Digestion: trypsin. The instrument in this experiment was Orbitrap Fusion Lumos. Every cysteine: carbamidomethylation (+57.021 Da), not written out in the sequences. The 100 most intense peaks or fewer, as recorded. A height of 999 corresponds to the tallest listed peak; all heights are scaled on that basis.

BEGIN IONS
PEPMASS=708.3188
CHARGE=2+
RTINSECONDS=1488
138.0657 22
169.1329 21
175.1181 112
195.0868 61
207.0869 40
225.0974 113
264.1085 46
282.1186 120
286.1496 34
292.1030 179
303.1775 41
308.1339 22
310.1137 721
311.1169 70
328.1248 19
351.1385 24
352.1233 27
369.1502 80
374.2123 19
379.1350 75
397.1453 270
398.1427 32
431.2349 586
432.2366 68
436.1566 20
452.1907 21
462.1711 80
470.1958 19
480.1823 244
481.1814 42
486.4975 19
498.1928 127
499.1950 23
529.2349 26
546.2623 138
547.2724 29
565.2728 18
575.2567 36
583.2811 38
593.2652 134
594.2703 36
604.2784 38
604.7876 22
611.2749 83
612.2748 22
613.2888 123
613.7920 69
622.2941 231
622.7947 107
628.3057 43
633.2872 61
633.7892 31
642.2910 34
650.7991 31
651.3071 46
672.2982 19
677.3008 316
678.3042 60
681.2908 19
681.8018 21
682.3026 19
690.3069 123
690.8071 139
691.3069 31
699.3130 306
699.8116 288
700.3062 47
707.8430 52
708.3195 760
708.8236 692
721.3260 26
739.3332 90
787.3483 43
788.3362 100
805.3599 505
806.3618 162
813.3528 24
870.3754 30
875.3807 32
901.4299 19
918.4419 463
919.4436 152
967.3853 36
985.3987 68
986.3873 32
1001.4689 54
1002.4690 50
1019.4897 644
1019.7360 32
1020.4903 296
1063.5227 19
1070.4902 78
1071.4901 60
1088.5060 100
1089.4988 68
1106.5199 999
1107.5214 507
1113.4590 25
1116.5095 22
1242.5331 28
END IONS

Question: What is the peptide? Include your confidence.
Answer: DGHSTLQMDGAQR
Reliability: 0.99

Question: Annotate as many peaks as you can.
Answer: 175.1181 (y1), 303.1775 (y2), 374.2123 (y3), 431.2349 (y4), 546.2623 (y5), 677.3008 (y6), 805.3599 (y7), 918.4419 (y8), 1019.4897 (y9), 1106.5199 (y10), 622.2941 (y11²⁺), 650.7991 (y12²⁺), 310.1137 (b3), 397.1453 (b4), 498.1928 (b5), 611.2749 (b6), 739.3332 (b7), 870.3754 (b8), 985.3987 (b9), 1113.4590 (b11), 286.1496 (y2-NH3), 529.2349 (y5-NH3), 787.3483 (y7-H2O), 788.3362 (y7-NH3), 1088.5060 (y10-H2O), 613.2888 (y11-H2O²⁺), 642.2910 (y12-NH3²⁺), 292.1030 (b3-H2O), 379.1350 (b4-H2O), 480.1823 (b5-H2O), 593.2652 (b6-H2O), 721.3260 (b7-H2O), 967.3853 (b9-H2O), 282.1186 (a3), 369.1502 (a4), 470.1958 (a5), 583.2811 (a6), 699.3130 (prec-H2O²⁺), 708.3195 (prec²⁺), 195.0868 (internal GH), 207.0869 (internal HS-H2O), 225.0974 (internal HS), 311.1169 (b3 13C), 432.2366 (y4 13C), 481.1814 (b5-H2O 13C), 499.1950 (b5 13C), 594.2703 (b6-H2O 13C), 612.2748 (b6 13C), 613.7920 (y11-H2O²⁺ 13C), 622.7947 (y11²⁺ 13C), 678.3042 (y6 13C), 699.8116 (prec-H2O²⁺ 13C), 708.8236 (prec²⁺ 13C), 806.3618 (y7 13C), 919.4436 (y8 13C), 1020.4903 (y9 13C), 1107.5214 (y10 13C)

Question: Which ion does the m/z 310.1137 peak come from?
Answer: The peak at m/z 310.1137 is assigned to b3, which represents the first 3 residues (DGH), charge 1+.

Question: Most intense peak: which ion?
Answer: m/z: 1106.5199 | Ion: y10 | Description: the last 10 residues (STLQMDGAQR), charge 1+

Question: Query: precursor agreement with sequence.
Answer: With a calculated m/z of 708.3202, the error comes to -2.0 ppm.